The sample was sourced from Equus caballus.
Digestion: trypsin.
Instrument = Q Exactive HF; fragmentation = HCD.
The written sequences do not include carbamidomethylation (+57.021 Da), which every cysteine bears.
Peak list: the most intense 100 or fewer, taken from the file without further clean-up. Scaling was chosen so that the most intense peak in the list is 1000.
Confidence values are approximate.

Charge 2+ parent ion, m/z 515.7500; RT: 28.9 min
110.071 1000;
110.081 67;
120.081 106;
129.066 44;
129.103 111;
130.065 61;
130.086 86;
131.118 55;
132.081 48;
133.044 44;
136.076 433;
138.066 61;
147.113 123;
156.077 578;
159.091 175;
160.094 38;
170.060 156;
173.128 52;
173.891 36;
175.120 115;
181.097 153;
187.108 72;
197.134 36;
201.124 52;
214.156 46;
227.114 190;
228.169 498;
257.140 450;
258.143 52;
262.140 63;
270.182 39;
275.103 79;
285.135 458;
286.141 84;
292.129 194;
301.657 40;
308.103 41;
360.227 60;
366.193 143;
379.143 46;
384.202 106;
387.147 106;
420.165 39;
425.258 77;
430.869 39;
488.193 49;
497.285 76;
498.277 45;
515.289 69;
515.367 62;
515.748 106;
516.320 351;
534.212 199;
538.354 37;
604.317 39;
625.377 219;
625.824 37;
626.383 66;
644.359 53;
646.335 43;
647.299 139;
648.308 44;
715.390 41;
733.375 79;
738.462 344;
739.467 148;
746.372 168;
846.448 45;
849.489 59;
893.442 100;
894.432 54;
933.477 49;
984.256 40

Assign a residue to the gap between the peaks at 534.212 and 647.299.
A gap of 113.087 fits leucine or isoleucine (L/I), residue mass 113.084.

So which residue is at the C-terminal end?
Histidine, i.e. H.

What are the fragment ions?
156.077,y1
227.114,y2
387.147,y3
534.212,y4
647.299,y5
746.372,y6
893.442,y7
285.135,b2
384.202,b3
497.285,b4
644.359,b5
138.066,y1-18
366.193,b3-18
257.140,a2
515.748,p^2+
360.227,FVI internal
379.143,FCA internal
110.071,imm. H
120.081,imm. F
133.044,imm. C(cam)
258.143,a2 isotope
286.141,b2 isotope
648.308,y5 isotope

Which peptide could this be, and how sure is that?
1) HFVIFCAH, probability 99%